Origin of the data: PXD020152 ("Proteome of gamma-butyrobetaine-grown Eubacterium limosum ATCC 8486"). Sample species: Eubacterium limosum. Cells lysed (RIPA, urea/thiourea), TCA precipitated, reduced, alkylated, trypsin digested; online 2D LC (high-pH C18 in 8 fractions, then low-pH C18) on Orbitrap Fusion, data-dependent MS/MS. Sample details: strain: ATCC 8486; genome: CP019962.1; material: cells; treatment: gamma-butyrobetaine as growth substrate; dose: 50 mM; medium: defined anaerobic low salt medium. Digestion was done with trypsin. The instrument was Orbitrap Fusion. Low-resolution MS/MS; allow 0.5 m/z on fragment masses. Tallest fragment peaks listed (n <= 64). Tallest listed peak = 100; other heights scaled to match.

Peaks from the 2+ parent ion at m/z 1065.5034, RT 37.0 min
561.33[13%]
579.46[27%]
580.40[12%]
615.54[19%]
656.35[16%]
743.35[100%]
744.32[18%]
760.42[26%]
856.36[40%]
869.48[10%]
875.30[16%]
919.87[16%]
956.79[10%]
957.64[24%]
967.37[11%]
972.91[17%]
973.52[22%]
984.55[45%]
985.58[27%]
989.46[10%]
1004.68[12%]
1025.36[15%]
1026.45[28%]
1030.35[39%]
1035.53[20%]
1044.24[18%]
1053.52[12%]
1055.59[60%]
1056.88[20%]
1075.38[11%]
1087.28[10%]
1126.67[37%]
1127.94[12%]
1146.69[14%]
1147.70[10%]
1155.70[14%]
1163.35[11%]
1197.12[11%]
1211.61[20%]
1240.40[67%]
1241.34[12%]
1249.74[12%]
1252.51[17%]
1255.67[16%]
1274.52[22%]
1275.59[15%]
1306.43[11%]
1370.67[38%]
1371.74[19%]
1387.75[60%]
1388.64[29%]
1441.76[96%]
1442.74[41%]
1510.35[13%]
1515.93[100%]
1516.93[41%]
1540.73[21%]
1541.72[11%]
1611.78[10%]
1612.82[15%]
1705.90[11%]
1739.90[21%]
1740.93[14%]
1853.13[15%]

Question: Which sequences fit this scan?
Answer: YQVQAVADEAAQISC[+57.0215]AFMK
ID confidence: secure

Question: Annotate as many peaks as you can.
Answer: 743.35 = y6 | 1441.76 = y13 | 1055.59 = y9 | 1387.75 = b13 | 984.55 = y8 | 1442.74 = y13 isotope | 856.36 = y7 | 1370.67 = y12 | 1126.67 = y10 | 1388.64 = b13 isotope | 985.58 = y8 isotope | 760.42 = b7 | 1274.52 = b12 | 1739.90 = y16 | 1540.73 = y14 | 1371.74 = y12 isotope | 744.32 = y6 isotope | 1255.67 = y11 | 656.35 = y5 | 1275.59 = b12 isotope | 1146.69 = b11 | 1740.93 = y16 isotope | 1541.72 = y14 isotope | 1705.90 = b16 | 1147.70 = b11 isotope | 1611.78 = y15

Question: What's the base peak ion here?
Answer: m/z 743.35: y6, the last 6 residues (SCAFMK), charge 1+.

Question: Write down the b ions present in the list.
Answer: b7, b11, b12, b13 and b16.

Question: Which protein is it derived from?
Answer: Serine acetyltransferase (B2M23_19500, A0AAC9QXW5), residues 99 to 117 (not unique: other genes encoding it, 1).